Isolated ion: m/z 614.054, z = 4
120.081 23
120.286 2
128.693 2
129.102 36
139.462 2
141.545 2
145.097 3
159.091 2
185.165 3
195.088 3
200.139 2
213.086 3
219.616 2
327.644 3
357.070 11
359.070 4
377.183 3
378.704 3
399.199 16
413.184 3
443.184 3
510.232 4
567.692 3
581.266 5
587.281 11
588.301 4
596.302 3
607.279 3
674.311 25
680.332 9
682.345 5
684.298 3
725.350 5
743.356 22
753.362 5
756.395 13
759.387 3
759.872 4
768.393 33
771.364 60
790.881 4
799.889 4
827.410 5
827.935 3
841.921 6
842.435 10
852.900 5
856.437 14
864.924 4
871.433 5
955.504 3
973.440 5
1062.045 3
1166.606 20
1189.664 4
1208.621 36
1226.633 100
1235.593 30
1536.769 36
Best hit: TAKPDETIVIGHASDFPSTSHGSV (0.90)
Chemical formula: C106H165N29O38; Theoretical neutral mass: 2452.1870 Da; Explained intensity: 37%; Taxon: Trichoplusia ni; Residues the ladder does not order: T1-T7, I10-D15, T19-S20, H21-V24
Ion assignments: 771.364: y8 | 768.393: b15 2+ | 674.311: y7 | 120.081: immonium F | 743.356: b7 | 399.199: y4 | 856.437: b8 | 587.281: y6 | 841.921: b16 2+ | 725.350: b7-H2O | 753.362: y8-H2O | 759.872: b15-NH3 2+ | 510.232: PSTSH internal | 684.298: y14-H2O 2+ | 955.504: b9 | 759.387: b15-H2O 2+ | 377.183: y8-H2O 2+ | 145.097: a2

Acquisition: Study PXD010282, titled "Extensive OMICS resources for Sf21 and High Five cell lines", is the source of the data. The study covers Spodoptera frugiperda and Trichoplusia ni. The sample: strain: High Five; material: cells; extract: tryptic peptides, high pH reversed-phase prefractionated; method: MaxQuant Andromeda peak list, HCD FTMS. For digestion, trypsin was used. Note that fragments of known charge are reported as if singly charged.